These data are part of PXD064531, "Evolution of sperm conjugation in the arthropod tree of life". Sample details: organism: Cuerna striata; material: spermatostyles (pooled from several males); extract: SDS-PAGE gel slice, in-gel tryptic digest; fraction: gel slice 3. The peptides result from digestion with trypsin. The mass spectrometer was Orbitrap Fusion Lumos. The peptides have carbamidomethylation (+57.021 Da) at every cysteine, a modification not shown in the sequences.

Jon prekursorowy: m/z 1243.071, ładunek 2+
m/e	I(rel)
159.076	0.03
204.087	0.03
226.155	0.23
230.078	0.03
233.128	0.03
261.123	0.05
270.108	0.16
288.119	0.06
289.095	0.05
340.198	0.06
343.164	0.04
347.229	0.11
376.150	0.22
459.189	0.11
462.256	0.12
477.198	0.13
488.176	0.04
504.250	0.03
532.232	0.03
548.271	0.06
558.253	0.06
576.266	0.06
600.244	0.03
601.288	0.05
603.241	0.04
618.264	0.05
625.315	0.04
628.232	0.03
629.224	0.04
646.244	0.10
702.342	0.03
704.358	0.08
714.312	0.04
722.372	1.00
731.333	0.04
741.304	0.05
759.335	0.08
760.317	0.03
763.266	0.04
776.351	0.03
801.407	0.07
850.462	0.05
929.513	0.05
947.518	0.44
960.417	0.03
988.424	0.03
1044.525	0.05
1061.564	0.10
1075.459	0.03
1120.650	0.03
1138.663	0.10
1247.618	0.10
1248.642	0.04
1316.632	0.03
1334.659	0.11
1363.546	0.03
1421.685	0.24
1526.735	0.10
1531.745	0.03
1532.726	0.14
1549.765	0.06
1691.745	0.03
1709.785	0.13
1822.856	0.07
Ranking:
* GTEFNNLCQSSGENPKPYDTVK (secure, 99%)
Formula: C105H161N29O39S
Calculated monoisotopic mass: 2484.1227 Da
Cleavages seen: 15 of 21
Precursor neutral mass: 2484.127 Da
Stretches of unproven order: G1-T2, F4-N6, G12-E13, T20-K22
Fragment assignments:
| m/z | ion |
|---|---|
| 159.076 | b2 |
| 226.155 | int. PK |
| 233.128 | int. PY-CO |
| 261.123 | int. PY |
| 270.108 | b3-H2O |
| 288.119 | b3 |
| 289.095 | int. CQ |
| 340.198 | int. NPK |
| 347.229 | y3 |
| 376.150 | int. PYD |
| 462.256 | y4 |
| 477.198 | int. PYDT |
| 576.266 | int. PYDTV |
| 625.315 | y5 |
| 646.244 | b6-NH3 |
| 702.342 | y13-H2O(2+) |
| 704.358 | y6-H2O |
| 722.372 | y6 |
| 759.335 | b7-NH3 |
| 776.351 | b7 |
| 850.462 | y7 |
| 929.513 | y8-H2O |
| 947.518 | y8 |
| 1044.525 | y9-NH3 |
| 1061.564 | y9 |
| 1247.618 | y11 |
| 1316.632 | y12-H2O |
| 1334.659 | y12 |
| 1421.685 | y13 |
| 1531.745 | y14-H2O |
| 1532.726 | y14-NH3 |
| 1549.765 | y14 |
| 1691.745 | y15-H2O |
| 1709.785 | y15 |
| 1822.856 | y16 |